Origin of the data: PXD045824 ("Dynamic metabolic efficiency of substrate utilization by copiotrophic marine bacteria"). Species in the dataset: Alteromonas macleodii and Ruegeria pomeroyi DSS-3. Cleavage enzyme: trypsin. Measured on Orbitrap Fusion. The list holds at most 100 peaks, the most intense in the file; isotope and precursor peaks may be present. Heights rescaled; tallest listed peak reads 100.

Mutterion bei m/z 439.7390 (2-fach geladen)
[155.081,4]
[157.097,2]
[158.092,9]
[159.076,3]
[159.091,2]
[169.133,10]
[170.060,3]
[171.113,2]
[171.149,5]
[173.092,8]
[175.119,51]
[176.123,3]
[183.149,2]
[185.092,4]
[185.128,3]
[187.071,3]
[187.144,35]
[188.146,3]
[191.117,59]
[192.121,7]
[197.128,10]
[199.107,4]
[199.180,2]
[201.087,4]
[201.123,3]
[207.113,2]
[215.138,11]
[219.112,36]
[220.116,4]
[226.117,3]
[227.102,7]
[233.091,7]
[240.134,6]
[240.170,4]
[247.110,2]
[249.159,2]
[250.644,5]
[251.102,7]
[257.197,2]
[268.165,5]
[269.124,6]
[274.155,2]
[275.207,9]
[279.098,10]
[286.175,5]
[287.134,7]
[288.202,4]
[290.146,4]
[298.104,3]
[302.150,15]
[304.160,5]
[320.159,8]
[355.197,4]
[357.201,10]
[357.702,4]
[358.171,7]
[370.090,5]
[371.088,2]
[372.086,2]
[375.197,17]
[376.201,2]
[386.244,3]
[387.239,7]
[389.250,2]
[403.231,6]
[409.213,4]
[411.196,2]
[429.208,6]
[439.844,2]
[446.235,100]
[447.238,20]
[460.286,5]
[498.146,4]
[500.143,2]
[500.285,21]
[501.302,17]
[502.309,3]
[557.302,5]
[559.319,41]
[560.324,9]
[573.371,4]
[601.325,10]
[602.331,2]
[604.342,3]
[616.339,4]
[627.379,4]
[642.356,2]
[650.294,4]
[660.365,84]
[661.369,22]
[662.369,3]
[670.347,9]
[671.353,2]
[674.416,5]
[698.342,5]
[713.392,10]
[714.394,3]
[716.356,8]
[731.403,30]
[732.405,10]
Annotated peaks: y4 446.24 | y6 660.37 | a2 191.12 | y1 175.12 | y5 559.32 | b2 219.11 | int. TI-28 187.14 | y7 731.40 | y6 13C 661.37 | y4 13C 447.24 | y3 375.20 | b3-18 302.15 | int. TI 215.14 | int. TI-18 197.13 | y7-18 713.39 | y7-18^2 357.20 | y7 13C 732.41 | y5 13C 560.32 | y1-17 158.09 | b3 320.16 | int. AT 173.09 | y2-17 287.13 | y3-17 358.17 | a2 13C 192.12 | y4-17 429.21 | int. ATI 286.18 | y2 304.16 | b6-18 557.30 | int. ATI-18 268.17 | b2 13C 220.12 | int. AE 201.09 | y7-18^2 13C 357.70 | int. AT-18 155.08 | int. TI-28 13C 188.15 | y7-18 13C 714.39 | int. IA 185.13 | y6 13C2 662.37 | y1 13C 176.12 | y3 13C 376.20 | y6-18 642.36
Proposed sequence: FATIAAER
Estimated confidence: confident
PTMs: none
Molecular formula: C39H63N11O12
Monoisotopic mass: 877.4658 Da
Precursor error: -2.6 ppm
Explained intensity: 71%
Cleavages seen: 7 of 7
Measured neutral mass: 877.463 Da
Order taken from the database: none
Looks chimeric with: YDTPLDR (2+, m/z 440.21): b2 279.10 | y2 290.15 | y3 403.23 | y4 500.29 | y5 601.33 | y6 716.36